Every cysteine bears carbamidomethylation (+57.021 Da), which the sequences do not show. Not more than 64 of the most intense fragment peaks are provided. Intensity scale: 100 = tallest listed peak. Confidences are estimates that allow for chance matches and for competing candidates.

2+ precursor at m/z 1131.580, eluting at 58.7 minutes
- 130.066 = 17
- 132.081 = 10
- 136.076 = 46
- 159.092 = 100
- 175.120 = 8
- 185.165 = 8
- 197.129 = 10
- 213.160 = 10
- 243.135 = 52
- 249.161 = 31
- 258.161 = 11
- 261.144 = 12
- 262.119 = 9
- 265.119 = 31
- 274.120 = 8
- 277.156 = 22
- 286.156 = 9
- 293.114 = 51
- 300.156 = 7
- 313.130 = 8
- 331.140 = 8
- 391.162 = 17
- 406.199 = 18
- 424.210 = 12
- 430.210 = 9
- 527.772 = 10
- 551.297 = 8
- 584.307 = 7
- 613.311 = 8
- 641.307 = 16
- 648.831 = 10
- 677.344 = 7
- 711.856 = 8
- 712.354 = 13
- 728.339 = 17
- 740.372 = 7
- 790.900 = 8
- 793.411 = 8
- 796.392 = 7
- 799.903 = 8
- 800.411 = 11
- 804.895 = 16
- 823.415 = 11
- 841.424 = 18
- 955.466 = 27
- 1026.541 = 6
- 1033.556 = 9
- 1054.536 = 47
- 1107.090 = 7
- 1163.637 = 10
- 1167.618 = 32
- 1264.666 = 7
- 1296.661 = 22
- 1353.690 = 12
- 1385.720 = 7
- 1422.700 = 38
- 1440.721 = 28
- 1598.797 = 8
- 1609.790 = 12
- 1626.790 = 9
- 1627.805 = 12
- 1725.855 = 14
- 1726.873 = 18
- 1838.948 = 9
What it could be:
* FNEIHSLNVLEGSWVLYEL: 99%
PTMs: none | Theoretical neutral mass: 2261.1368 Da | Share of listed intensity explained: 85% | From protein: Gamma-crystallin D (CRYGD, P07320) | Protein positions: 118-136 | Species: Homo sapiens | Termini: one end was not made by the enzyme
Ions assigned: 136.076 -> imm(Y), 159.092 -> imm(W), 185.165 -> internal VL-CO, 213.160 -> internal VL, 243.135 -> y2-H2O, 249.161 -> internal LY-CO, 258.161 -> internal WV-CO, 261.144 -> y2, 262.119 -> b2, 265.119 -> internal YE-CO, 274.120 -> internal SW, 277.156 -> internal LY, 286.156 -> internal WV, 293.114 -> internal YE, 300.156 -> internal LEG, 313.130 -> internal GSW-H2O, 331.140 -> internal GSW, 391.162 -> b3, 406.199 -> y3-H2O, 424.210 -> y3, 430.210 -> internal GSWV, 527.772 -> b9++, 584.307 -> b10++, 613.311 -> a5, 641.307 -> b5, 648.831 -> b11++, 677.344 -> b12++, 711.856 -> b13-H2O++, 712.354 -> b13-NH3++, 728.339 -> b6, 804.895 -> b14-H2O++, 823.415 -> b7-H2O, 841.424 -> b7, 955.466 -> b8, 1026.541 -> a9, 1054.536 -> b9, 1167.618 -> b10, 1296.661 -> b11, 1353.690 -> b12, 1422.700 -> b13-H2O, 1440.721 -> b13, 1598.797 -> a14, 1626.790 -> b14, 1627.805 -> b14 13C, 1725.855 -> b15, 1726.873 -> b15 13C, 1838.948 -> b16

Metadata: Derived from Homo sapiens. Conditions of this sample: material: lens fiber cells; extract: urea-insoluble fraction; lens region: inner nucleus. Digestion enzyme: trypsin. Run on Q Exactive, fragmented with HCD.